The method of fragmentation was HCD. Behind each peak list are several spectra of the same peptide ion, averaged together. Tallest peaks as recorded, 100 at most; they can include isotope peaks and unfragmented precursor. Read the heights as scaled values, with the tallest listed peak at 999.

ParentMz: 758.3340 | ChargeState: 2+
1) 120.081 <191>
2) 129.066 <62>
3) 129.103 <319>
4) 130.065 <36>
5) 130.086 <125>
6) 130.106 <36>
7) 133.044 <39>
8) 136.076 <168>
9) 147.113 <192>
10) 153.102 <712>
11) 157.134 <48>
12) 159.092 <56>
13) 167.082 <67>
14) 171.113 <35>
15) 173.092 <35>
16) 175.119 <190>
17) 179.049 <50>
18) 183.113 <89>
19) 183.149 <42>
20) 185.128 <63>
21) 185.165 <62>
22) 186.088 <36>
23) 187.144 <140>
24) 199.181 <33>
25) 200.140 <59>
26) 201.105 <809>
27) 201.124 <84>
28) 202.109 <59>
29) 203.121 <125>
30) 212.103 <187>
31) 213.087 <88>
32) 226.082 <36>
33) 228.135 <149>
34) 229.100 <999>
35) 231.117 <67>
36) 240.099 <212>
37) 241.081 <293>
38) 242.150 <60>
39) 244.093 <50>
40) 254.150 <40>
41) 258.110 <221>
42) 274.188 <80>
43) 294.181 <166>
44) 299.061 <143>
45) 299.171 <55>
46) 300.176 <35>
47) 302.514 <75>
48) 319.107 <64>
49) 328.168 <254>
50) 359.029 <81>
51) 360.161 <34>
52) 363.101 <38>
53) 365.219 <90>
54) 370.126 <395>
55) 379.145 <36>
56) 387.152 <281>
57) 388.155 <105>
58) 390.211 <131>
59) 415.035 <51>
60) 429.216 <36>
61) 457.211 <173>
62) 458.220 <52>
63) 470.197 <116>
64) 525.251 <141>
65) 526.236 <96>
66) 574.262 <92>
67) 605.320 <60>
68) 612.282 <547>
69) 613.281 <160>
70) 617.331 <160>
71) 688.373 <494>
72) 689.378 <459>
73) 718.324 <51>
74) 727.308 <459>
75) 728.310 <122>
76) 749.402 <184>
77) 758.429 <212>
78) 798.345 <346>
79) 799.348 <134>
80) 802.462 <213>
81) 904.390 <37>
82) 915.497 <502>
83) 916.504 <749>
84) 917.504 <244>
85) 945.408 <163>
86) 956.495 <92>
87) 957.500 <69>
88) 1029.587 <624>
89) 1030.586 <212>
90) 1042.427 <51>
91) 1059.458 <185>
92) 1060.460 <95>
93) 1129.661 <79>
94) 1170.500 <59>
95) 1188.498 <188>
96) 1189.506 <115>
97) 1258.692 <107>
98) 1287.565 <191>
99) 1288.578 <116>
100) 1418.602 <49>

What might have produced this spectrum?
PMVENFAN(deam)SC(cam)AFK
Probability correct: 99%

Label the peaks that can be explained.
147.113  y(1)
294.181  y(2)
365.219  y(3)
525.251  y(4)
612.282  y(5)
727.308  y(6)
798.345  y(7)
945.408  y(8)
1059.458  y(9)
1188.498  y(10)
1287.565  y(11)
1418.602  y(12)
229.100  b(2)
328.168  b(3)
457.211  b(4)
718.324  b(6)
904.390  b(8)
129.103  y(1)-18
130.086  y(1)-17
1042.427  y(9)-17
1170.500  y(10)-18
201.105  a(2)
429.216  a(4)
319.107  internal-SC(cam)A
360.161  internal-MVE
363.101  internal-N(deam)SC(cam)
379.145  internal-C(cam)AF
120.081  imm(F)
133.044  imm(C(cam))
130.106  y(1)-18 iso1
202.109  a(2) iso1
458.220  b(4) iso1
613.281  y(5) iso1
728.310  y(6) iso1
799.348  y(7) iso1
1060.460  y(9) iso1
1189.506  y(10) iso1
1288.578  y(11) iso1

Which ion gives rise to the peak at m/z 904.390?
m/z 904.390 is b(8): the first 8 residues (PMVENFAN), charge 1+.